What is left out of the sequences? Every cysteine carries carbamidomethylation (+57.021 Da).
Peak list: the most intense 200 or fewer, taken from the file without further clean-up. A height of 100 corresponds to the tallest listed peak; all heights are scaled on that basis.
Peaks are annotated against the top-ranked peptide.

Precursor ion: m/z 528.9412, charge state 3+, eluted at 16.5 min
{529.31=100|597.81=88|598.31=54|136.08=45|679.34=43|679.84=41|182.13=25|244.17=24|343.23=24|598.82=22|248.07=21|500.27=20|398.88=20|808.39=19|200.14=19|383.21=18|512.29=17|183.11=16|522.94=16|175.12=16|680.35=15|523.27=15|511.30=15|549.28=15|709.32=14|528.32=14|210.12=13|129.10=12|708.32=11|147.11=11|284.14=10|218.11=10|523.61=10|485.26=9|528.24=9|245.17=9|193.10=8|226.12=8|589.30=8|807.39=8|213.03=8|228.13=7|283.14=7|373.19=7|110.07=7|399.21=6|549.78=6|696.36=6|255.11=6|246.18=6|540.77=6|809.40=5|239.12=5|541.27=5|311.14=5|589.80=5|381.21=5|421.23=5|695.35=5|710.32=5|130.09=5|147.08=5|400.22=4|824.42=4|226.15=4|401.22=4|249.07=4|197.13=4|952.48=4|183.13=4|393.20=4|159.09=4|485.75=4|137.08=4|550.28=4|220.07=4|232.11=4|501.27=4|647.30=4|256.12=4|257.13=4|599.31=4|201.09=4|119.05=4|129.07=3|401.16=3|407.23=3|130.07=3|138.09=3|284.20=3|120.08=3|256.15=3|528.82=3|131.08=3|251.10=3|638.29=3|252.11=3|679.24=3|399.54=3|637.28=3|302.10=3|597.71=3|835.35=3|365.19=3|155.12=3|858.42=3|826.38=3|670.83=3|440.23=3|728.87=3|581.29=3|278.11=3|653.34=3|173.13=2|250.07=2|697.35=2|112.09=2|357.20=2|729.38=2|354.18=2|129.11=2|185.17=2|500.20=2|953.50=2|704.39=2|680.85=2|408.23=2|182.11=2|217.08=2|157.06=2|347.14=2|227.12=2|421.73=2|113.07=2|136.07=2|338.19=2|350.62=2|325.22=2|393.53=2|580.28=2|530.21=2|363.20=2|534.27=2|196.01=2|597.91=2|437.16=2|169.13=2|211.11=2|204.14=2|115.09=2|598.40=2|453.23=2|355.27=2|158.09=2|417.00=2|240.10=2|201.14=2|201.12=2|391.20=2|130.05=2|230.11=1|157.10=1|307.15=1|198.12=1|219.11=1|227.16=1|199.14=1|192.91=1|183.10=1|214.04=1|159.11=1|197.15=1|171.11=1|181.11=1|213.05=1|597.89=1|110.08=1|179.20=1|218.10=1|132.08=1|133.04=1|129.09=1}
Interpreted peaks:
| m/z | ion |
|---|---|
| 175.12 | y1+ |
| 500.27 | y4+ |
| 357.20 | y6++ |
| 421.23 | y7++ |
| 485.26 | y8++ |
| 549.28 | y9++ |
| 597.81 | y10++ |
| 398.88 | y10+++ |
| 679.34 | y11++ |
| 228.13 | b2+ |
| 391.20 | b3+ |
| 158.09 | y1-NH3+ |
| 696.36 | y6-NH3+ |
| 824.42 | y7-NH3+ |
| 952.48 | y8-NH3+ |
| 540.77 | y9-NH3++ |
| 589.30 | y10-NH3++ |
| 670.83 | y11-NH3++ |
| 210.12 | b2-H2O+ |
| 211.11 | b2-NH3+ |
| 373.19 | b3-H2O+ |
| 534.27 | b9-H2O++ |
| 200.14 | a2+ |
| 363.20 | a3+ |
| 522.94 | precursor-H2O+++ |
| 198.12 | internal PQ-CO |
| 226.12 | internal PQ |
| 354.18 | internal PQQ |
| 408.23 | internal GRPP |
| 695.35 | internal PQQQGR |
| 112.09 | Imm-R-NH3 |
| 136.08 | Imm-Y |
| 137.08 | Imm-Y isotope |
| 201.14 | a2+ isotope |
| 399.21 | y10+++ isotope |
| 399.54 | y10+++ 2nd isotope |
| 421.73 | y7++ isotope |
| 501.27 | y4+ isotope |
| 523.27 | precursor-H2O+++ isotope |
| 523.61 | precursor-H2O+++ 2nd isotope |
| 541.27 | y9-NH3++ isotope |
| 549.78 | y9++ isotope |
| 550.28 | y9++ 2nd isotope |
| 589.80 | y10-NH3++ isotope |
| 598.31 | y10++ isotope |
| 598.82 | y10++ 2nd isotope |
| 679.84 | y11++ isotope |
| 680.35 | y11++ 2nd isotope |
| 680.85 | y11++ 3rd isotope |
Ranking:
1. QVYPQQQGRPPMR, probability 99%
Mods: none | Chemical formula: C68H109N23O19S | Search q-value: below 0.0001
Probable second peptide in the scan: SCVADDYPK, 2+, precursor 527.73. Ions: y1+ 147.11, y2+ 244.17, b2+ 248.07, b3+ 347.14, y3+ 407.23, y6+ 708.32, y7+ 807.39

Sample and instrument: For digestion, trypsin was used. Precursors were fragmented using HCD.